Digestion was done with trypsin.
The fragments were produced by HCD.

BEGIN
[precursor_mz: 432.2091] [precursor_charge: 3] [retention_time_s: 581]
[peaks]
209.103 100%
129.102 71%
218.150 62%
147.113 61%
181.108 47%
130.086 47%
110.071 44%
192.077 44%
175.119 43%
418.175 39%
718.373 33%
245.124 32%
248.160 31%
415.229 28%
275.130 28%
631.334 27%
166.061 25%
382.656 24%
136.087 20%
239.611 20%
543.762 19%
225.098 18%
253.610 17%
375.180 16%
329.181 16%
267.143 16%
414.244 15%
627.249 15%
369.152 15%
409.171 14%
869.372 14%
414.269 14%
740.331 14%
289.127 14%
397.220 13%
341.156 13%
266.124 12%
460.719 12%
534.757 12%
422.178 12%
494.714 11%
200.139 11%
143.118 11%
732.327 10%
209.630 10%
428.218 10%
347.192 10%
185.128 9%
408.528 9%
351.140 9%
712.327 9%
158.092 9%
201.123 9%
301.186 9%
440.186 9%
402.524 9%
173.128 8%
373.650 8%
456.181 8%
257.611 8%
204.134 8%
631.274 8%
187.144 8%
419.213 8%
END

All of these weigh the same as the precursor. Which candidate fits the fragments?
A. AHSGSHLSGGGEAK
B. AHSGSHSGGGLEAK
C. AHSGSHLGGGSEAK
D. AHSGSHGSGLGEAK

B = AHSGSHSGGGLEAK. In terms of matched b and y ions, the counts are 9 for A, 11 for B, 9 for C and 9 for D.

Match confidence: 99%
Marked peaks: 110.071 is imm. H | 129.102 is y1-18 | 130.086 is y1-17 | 147.113 is y1 | 181.108 is a2 | 200.139 is y2-18 | 201.123 is y2-17 | 209.103 is b2 | 218.150 is y2 | 225.098 is internal-HS | 289.127 is b6(2+) | 329.181 is y3-18 | 347.192 is y3 | 369.152 is internal-HSGS | 408.528 is y13(3+) | 409.171 is b10-18(2+) | 418.175 is b10(2+) | 419.213 is y9-18(2+) | 422.178 is b5-18 | 428.218 is y9(2+) | 440.186 is b5 | 534.757 is y12-18(2+) | 543.762 is y12(2+) | 631.334 is y7 | 718.373 is y8